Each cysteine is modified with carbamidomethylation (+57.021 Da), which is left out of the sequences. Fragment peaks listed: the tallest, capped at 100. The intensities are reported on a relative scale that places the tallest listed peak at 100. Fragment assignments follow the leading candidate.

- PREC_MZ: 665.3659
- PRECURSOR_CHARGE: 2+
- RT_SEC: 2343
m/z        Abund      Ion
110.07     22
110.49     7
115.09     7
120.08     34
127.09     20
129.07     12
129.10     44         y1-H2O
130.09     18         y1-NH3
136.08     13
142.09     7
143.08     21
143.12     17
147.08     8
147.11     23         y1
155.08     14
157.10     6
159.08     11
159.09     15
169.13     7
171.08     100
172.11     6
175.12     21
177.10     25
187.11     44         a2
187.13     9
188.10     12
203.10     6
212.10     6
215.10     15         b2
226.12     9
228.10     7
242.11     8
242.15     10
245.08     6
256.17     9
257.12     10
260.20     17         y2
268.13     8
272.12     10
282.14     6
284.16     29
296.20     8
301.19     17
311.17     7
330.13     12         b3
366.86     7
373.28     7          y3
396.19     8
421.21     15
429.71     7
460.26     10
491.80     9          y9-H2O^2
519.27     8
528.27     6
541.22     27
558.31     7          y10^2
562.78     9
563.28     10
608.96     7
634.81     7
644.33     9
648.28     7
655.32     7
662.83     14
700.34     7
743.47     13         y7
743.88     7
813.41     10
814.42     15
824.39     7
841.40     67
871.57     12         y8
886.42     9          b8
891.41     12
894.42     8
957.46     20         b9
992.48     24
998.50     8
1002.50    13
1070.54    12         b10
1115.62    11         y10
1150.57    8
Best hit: DVDEKADIALIK, probability 99%
Modified residues: none
Matched intensity: 23%
Bond coverage: 8 of 11
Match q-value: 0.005
Source protein: Serine protease HTRA1 (HTRA1, Q92743)
Residues: 244-255
Taxon: Homo sapiens
Precursor neutral mass: 1328.717 Da

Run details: Organism(s): Homo sapiens. Sample conditions: material: intervertebral disc; clinical group: degenerative disc disease. Proteins were proteolysed with trypsin. MS/MS on Q Exactive HF, fragmentation by HCD.